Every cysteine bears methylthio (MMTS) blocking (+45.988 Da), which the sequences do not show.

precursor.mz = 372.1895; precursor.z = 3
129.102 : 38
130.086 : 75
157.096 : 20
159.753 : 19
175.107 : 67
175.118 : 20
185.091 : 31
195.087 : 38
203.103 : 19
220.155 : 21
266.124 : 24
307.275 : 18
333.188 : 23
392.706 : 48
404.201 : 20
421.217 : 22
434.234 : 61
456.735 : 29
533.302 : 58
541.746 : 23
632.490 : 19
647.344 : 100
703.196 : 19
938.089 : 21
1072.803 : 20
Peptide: TTAGHNVTTGR
Confidence: 0.99
Modified residues: none | Molecular formula: C44H75N17O17 | Calculated monoisotopic mass: 1113.5527 Da | Error: -5.4 ppm | Share of listed intensity explained: 63% | Bonds covered: 8 of 10 | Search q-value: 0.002 | Observed mass: 1113.547 Da | Order not shown by the fragments: T9-G10
Assigned peaks:
175.118: y1
333.188: y3
434.234: y4
533.302: y5
647.344: y6
392.706: y7(2+)
421.217: y8(2+)
456.735: y9(2+)
203.103: b2
185.091: b2-18
175.107: a2
195.087: int. GH
266.124: int. AGH

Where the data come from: The sample originates from Marchantia polymorpha. Protease for the digest: trypsin. MS/MS on Orbitrap Exploris 480, fragmentation by HCD.